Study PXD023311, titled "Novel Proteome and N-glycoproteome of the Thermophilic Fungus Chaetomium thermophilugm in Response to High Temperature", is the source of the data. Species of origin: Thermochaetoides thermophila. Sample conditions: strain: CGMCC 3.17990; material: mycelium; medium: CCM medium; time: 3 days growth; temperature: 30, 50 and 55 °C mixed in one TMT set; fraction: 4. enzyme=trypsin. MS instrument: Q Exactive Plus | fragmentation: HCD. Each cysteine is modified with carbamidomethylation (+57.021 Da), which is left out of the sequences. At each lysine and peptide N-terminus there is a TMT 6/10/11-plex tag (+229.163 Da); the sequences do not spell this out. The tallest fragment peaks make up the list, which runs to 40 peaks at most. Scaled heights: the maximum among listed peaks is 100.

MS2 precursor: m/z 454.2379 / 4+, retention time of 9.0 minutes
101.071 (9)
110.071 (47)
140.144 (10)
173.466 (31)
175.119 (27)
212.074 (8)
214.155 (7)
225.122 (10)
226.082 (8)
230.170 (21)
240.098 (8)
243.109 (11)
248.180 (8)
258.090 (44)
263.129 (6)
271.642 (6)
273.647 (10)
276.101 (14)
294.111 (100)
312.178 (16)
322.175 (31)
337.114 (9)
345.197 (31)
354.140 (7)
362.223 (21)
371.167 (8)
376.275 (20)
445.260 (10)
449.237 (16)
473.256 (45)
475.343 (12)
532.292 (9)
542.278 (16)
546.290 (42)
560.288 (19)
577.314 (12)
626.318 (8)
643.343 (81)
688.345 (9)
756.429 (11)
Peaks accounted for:
imm(Q): 101.071
imm(H): 110.071
y1: 175.119
y3²⁺: 225.122
cleaved tag: 230.170
int QN: 243.109
y4²⁺: 273.647
y2: 312.178
y5²⁺: 322.175
b1: 345.197
int QNQ: 371.167
a2: 445.260
y3: 449.237
b2: 473.256
a3: 532.292
b3-H2O: 542.278
y4: 546.290
b3: 560.288
y5-NH3: 626.318
y5: 643.343
b4: 688.345
y6: 756.429
Candidate: DQSQNQQLPPHHR (secure)
Mods: only the fixed ones
Calculated monoisotopic mass: 1812.9182 Da
Intensity explained: 59%
Bonds covered: 10 of 12
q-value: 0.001
Source protein: U4/U6.U5 small nuclear ribonucleoprotein 27kDa protein domain-containing protein (CTHT_0028280, G0S7I7)
Organism: Chaetomium thermophilum
Measured neutral mass: 1812.922 Da